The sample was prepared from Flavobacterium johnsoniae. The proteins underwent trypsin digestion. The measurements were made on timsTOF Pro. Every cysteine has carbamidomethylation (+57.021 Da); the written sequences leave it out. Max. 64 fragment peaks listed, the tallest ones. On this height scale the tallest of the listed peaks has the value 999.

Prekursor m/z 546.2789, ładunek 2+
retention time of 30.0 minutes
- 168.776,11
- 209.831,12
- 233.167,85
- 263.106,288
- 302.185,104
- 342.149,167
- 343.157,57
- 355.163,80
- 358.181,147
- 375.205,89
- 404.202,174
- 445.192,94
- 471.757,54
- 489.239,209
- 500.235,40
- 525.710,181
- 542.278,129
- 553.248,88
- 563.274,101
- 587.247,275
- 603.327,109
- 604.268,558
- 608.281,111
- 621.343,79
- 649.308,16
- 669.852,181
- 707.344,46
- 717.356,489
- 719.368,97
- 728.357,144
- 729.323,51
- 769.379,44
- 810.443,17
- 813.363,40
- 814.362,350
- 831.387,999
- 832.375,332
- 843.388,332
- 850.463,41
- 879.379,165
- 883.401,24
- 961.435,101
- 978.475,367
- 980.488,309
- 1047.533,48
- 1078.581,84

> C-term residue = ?
The residue is arginine (R).

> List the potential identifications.
IFNLDNAER (confidence 99%)

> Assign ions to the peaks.
- 233.167: a(2)
- 358.181: b(3)-NH3
- 375.205: b(3)
- 489.239: y(4)
- 587.247: y(5)-NH3
- 604.268: y(5)
- 717.356: b(6)
- 814.362: y(7)-NH3
- 831.387: y(7)
- 961.435: y(8)-NH3
- 978.475: y(8)

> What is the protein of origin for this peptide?
H+/Cl-antiporter ClcA (SAMN05444388_105118, A0A1M5NT96), residues 133 to 141; it is shared, with other genes numbering 1.

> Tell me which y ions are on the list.
y4, y5, y7 and y8.